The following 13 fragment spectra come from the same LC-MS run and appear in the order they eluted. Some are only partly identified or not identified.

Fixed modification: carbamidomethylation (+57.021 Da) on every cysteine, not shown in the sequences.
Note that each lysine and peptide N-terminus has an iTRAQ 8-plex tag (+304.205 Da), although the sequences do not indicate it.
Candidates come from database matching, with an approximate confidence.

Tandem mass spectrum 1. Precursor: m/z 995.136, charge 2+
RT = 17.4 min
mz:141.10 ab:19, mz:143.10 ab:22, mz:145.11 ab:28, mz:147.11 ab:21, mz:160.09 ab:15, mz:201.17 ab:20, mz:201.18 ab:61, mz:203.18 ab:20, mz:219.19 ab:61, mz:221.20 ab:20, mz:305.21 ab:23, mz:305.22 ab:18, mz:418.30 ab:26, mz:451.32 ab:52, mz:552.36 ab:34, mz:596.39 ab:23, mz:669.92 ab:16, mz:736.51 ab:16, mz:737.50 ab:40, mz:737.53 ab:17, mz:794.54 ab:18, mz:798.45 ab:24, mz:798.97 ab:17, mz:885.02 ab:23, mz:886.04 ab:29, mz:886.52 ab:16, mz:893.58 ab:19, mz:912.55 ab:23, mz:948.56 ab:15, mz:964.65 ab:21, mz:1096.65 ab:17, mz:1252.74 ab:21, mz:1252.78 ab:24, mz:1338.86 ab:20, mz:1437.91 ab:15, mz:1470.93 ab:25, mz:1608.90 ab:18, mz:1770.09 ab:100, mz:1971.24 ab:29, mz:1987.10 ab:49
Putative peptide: KGVAINFVTK, probability 99%
Mods: only the fixed ones; Intensity explained: 28%; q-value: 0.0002
Labelled peaks:
451.32,y1
552.36,y2
596.39,b6++
669.92,b7++
737.50,b1
794.54,b2
912.55,y5
964.65,b4
1096.65,y7
1252.74,y9
1338.86,b7
1437.91,b8

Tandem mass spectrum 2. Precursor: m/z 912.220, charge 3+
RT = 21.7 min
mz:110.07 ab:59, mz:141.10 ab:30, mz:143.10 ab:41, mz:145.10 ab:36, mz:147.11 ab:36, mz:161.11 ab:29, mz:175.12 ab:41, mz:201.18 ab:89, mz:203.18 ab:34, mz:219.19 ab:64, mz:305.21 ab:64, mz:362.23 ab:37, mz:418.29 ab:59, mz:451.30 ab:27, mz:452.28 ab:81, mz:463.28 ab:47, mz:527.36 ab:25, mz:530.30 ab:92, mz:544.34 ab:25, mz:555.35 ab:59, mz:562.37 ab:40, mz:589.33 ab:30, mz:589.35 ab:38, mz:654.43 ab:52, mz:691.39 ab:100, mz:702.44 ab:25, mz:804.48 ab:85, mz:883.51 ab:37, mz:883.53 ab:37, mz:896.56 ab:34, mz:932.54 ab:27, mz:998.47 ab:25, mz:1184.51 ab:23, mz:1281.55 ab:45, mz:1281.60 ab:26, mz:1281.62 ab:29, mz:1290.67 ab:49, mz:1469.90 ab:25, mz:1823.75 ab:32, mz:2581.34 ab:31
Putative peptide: LHVIELGAQPGKPSFTK, probability 90%
Mods: only the fixed ones; Intensity explained: 23%; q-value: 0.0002
Labelled peaks:
110.07,Imm-H
305.21,cleaved tag
418.29,b1
527.36,a2
555.35,b2
654.43,b3
883.51,y5
896.56,b5
1469.90,y8

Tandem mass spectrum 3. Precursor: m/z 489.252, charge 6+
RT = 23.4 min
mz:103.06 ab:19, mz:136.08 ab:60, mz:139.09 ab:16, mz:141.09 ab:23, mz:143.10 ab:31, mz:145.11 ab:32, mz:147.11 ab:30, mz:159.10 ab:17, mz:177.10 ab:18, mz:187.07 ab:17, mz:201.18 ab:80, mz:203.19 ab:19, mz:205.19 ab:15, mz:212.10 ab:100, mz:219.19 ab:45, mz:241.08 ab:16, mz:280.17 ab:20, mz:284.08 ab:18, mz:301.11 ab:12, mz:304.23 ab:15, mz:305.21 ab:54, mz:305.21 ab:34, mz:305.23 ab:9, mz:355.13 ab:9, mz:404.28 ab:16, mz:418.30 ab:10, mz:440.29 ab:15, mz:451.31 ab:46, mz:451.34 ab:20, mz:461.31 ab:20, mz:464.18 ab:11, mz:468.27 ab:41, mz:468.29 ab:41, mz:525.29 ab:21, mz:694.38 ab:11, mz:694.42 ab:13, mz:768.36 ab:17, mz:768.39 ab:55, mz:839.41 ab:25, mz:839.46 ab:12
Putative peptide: YGQDAVNVGDEGGFAPNIQENK, probability 60%; else something unlisted, probability 40%
Labelled peaks:
136.08,Imm-Y
305.21,cleaved tag
440.29,a1
451.31,y1
468.27,b1
525.29,b2
694.38,y3
768.39,b4
839.41,b5

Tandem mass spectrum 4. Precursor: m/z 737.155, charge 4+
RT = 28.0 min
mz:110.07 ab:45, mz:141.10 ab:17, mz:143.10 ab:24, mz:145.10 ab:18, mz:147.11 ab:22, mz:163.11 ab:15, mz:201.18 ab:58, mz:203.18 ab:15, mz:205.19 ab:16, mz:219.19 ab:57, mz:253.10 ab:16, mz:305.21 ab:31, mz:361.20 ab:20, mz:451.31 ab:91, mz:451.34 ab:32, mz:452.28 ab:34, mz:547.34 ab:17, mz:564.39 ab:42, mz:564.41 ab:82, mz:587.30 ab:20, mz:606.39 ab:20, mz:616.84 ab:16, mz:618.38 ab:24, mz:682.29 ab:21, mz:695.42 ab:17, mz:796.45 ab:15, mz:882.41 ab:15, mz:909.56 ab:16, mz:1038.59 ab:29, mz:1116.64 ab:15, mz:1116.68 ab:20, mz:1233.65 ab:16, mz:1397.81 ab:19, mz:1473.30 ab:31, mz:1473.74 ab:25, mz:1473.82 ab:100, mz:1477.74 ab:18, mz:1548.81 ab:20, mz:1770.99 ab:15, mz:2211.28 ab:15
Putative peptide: FTAATLEHGMNAPIAPKPEWR, probability 99%
Mods: only the fixed ones; Intensity explained: 26%; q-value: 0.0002
Labelled peaks:
110.07,Imm-H
361.20,y2
452.28,b1
587.30,y4
616.84,b9++
695.42,b4
796.45,b5
1038.59,b7
1116.64,y6
1397.81,y9
1473.30,precursor++
1477.74,b11
1770.99,y13

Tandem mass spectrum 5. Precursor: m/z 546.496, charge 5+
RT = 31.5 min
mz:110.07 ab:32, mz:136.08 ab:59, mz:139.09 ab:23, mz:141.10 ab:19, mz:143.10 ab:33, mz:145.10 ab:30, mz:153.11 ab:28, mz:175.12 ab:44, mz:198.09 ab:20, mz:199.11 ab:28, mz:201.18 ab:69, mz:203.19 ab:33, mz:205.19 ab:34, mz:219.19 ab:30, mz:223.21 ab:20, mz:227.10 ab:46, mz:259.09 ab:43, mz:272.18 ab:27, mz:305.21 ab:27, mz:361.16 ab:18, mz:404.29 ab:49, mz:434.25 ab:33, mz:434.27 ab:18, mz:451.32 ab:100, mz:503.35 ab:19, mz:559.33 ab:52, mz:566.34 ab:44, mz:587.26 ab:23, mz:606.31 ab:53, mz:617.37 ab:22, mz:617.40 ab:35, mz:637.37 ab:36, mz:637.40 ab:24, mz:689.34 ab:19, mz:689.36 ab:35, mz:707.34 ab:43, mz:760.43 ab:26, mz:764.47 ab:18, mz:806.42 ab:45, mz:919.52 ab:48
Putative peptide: EGDTVLLPEYGGTEVNLADK, probability 90%
Mods: only the fixed ones; Intensity explained: 28%; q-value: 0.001; Species: Arachis hypogaea
Labelled peaks:
136.08,Imm-Y
434.25,b1
451.32,y1
566.34,y2
606.31,b3
689.34,b4-H2O
707.34,b4
806.42,b5

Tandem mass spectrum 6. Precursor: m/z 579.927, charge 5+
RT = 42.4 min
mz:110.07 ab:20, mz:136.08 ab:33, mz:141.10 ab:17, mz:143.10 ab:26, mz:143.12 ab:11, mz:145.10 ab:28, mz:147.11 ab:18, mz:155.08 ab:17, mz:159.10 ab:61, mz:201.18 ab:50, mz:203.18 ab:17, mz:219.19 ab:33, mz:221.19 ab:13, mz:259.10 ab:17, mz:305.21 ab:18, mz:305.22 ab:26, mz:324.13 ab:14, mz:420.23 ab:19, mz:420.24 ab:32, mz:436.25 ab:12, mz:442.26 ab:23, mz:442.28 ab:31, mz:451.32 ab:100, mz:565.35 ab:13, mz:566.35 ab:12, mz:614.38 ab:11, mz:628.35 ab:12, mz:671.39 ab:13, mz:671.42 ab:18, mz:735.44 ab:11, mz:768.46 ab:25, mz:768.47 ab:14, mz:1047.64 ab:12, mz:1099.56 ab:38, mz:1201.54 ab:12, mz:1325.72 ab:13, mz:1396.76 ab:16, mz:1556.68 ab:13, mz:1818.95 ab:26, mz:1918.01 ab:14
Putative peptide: HWIGGEDILAVAHDVPIPGYK, probability 99%
Mods: only the fixed ones; Intensity explained: 42%; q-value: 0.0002
Labelled peaks:
110.07,Imm-H
136.08,Imm-Y
305.21,cleaved tag
324.13,int AHD
442.28,b1
451.32,y1
614.38,y2
628.35,b2
671.39,y3
768.46,y4
1099.56,b7
1325.72,b9
1396.76,b10
1818.95,b14
1918.01,b15

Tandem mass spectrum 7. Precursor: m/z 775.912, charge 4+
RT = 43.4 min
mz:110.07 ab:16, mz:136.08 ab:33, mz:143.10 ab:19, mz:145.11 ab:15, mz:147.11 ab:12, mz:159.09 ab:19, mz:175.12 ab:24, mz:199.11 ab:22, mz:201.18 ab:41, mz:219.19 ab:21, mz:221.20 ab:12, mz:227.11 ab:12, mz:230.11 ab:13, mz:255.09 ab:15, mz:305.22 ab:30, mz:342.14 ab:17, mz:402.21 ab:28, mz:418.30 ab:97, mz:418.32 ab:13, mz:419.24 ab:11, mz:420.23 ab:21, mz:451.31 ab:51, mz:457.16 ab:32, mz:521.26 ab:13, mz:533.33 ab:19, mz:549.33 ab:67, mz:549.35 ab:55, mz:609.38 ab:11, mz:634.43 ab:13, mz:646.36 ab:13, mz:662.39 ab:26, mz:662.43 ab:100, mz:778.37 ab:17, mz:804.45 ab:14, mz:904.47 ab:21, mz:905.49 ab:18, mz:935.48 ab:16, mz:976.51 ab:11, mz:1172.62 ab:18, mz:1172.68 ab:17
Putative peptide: IMLLPEDDPNATHIM[Oxidation]IATGTGVAPFR, probability 90%
Mods: oxidation on M15; Intensity explained: 43%; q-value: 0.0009
Labelled peaks:
110.07,Imm-H
175.12,y1
230.11,int ATG
402.21,y3-NH3
418.30,b1
419.24,y3
549.33,b2
634.43,a3
646.36,y6
662.43,b3
804.45,y8
905.49,y9
935.48,y18++
976.51,y10

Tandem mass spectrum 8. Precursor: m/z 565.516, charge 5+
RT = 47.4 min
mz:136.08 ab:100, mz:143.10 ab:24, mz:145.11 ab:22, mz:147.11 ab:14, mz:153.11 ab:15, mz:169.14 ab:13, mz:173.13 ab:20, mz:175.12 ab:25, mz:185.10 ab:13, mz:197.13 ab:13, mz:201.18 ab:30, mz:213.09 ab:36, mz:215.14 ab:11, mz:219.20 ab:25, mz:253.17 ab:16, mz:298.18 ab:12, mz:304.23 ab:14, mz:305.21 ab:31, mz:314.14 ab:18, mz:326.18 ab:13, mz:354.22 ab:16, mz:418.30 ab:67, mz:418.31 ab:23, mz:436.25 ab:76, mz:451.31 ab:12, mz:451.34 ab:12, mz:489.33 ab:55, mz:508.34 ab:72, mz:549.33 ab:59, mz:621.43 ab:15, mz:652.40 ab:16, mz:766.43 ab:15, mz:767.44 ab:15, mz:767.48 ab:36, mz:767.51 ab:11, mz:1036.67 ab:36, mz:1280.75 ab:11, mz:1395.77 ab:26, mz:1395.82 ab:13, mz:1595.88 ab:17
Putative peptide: LAYGGAQEYFGITPDLTTLGK, probability 90%
Mods: only the fixed ones; Intensity explained: 36%; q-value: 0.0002; Species: Arachis hypogaea
Labelled peaks:
136.08,Imm-Y
305.21,cleaved tag
418.30,b1
451.31,y1
489.33,b2
508.34,y2
621.43,y3
652.40,b3
766.43,b5

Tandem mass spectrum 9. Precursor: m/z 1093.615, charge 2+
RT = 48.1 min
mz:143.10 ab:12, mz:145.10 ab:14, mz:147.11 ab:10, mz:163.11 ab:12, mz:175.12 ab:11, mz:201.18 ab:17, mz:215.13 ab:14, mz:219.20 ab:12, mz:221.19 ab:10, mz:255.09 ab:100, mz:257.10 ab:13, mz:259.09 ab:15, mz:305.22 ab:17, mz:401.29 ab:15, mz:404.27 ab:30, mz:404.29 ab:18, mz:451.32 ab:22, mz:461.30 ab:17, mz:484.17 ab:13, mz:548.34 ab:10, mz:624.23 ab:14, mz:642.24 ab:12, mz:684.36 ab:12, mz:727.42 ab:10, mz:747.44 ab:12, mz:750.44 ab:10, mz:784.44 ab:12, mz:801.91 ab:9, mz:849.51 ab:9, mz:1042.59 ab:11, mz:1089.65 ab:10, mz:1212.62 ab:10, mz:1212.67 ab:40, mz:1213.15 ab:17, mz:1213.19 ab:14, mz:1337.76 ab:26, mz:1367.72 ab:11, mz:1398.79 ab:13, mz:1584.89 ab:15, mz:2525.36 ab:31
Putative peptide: VGSGPFPTEILGPGGDLLR, probability 90%
Mods: only the fixed ones; Intensity explained: 22%; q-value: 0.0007; Species: Arachis hypogaea
Labelled peaks:
175.12,y1
305.22,cleaved tag
401.29,y3
404.27,b1
461.30,b2
548.34,b3
727.42,y7
784.44,y8
1337.76,y13

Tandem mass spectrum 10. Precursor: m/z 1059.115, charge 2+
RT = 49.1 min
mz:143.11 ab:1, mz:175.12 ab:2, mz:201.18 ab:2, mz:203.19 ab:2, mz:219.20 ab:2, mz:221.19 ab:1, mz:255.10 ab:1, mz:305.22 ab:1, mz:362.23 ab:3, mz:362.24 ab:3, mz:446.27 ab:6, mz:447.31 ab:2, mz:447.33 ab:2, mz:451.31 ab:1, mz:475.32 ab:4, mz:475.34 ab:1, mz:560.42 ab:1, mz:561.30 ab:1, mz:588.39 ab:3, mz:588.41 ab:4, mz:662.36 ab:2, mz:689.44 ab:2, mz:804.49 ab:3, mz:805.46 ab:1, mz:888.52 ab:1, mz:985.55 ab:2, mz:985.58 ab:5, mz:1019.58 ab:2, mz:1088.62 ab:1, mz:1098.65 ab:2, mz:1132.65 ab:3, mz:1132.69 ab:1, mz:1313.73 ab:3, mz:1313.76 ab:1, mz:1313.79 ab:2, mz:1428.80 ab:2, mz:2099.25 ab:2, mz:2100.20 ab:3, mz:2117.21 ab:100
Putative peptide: GLLTDNTLPLLTDSALR, probability 99%
Mods: only the fixed ones; Intensity explained: 26%; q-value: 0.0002
Labelled peaks:
175.12,y1
362.24,b1
446.27,y4
447.33,a2
475.32,b2
560.42,a3
561.30,y5
588.41,b3
662.36,y6
689.44,b4
804.49,b5
888.52,y8
985.58,y9
1019.58,b7
1098.65,y10
1132.65,b8
1313.73,y12
1428.80,y13

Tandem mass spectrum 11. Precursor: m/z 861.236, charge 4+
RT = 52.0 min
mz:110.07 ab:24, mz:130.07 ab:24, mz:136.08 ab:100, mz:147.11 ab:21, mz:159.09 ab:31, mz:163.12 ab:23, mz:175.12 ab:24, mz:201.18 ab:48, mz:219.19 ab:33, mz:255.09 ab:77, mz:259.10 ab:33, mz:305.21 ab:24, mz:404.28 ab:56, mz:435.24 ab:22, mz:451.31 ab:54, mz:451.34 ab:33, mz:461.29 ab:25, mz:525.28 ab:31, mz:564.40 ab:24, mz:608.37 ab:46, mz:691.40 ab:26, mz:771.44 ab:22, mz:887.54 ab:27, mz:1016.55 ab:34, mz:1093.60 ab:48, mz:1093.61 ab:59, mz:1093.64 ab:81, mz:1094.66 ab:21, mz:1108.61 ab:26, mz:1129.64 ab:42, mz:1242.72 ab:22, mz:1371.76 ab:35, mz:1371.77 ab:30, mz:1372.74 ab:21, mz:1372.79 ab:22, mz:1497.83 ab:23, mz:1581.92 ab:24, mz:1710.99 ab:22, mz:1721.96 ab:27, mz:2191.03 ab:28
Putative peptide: GEHIAGFLLEPIQGEAGVIIPPDGYLK, probability 90%
Mods: only the fixed ones; Intensity explained: 33%; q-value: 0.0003
Labelled peaks:
110.07,Imm-H
136.08,Imm-Y
305.21,cleaved tag
435.24,b6++
451.31,y1
564.40,y2
1016.55,b7
1093.61,y7
1129.64,b8
1242.72,b9
1371.76,b10
1581.92,b12

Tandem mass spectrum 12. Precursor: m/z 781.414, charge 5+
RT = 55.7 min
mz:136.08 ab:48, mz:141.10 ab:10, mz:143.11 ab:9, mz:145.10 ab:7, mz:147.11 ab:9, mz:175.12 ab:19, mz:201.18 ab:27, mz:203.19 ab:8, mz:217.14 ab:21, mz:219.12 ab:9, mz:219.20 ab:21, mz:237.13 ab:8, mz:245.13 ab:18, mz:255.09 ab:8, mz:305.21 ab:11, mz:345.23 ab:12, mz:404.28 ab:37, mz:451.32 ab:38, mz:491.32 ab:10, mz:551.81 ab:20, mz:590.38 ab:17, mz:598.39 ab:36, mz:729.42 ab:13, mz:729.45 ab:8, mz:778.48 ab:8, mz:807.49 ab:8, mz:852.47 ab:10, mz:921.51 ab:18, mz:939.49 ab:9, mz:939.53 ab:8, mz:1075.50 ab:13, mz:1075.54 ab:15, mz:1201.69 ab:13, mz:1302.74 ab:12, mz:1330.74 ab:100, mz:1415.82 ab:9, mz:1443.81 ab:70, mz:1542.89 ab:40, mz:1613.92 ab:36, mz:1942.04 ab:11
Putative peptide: VALQRDDVELVAVNDPFITTDYMTYMFK, probability 90%
Mods: only the fixed ones; Intensity explained: 64%; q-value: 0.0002
Labelled peaks:
136.08,Imm-Y
245.13,int PF
305.21,cleaved tag
404.28,b1
451.32,y1
551.81,b7++
598.39,y2
729.42,y3
1201.69,b8
1302.74,a9
1330.74,b9
1415.82,a10
1443.81,b10
1542.89,b11
1613.92,b12
1942.04,b15

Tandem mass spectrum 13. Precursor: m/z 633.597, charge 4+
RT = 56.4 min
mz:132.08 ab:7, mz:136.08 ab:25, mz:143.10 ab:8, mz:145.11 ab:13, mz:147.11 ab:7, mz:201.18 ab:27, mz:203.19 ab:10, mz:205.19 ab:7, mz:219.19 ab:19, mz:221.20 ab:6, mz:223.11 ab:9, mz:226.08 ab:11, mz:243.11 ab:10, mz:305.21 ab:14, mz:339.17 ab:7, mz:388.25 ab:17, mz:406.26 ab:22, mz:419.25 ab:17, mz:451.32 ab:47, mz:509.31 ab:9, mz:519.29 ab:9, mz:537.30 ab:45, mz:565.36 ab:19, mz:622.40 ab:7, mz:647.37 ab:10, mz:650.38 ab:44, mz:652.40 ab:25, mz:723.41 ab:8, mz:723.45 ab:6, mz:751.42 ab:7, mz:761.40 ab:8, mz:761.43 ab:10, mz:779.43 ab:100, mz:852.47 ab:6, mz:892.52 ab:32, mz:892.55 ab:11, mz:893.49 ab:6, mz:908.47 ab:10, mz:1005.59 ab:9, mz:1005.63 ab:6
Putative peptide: TMLELLNQLDGFEASNK, probability 99%
Mods: only the fixed ones; Intensity explained: 61%; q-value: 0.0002
Labelled peaks:
243.11,int NQ
305.21,cleaved tag
406.26,b1
451.32,y1
509.31,a2
519.29,b2-H2O
537.30,b2
565.36,y2
622.40,a3
650.38,b3
652.40,y3
761.43,b4-H2O
779.43,b4
852.47,y5
892.52,b5
1005.59,b6

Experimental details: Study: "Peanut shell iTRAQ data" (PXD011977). The biological source of the sample is Arachis hypogaea. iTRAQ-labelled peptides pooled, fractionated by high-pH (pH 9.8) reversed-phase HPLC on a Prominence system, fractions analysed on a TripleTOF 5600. Experimental condition: run type: fraction series; material: shell; extract: high-pH reversed-phase peptide fraction; itraq channels: mixed treatment conditions. The proteins were cleaved with trypsin. Run on TripleTOF 5600.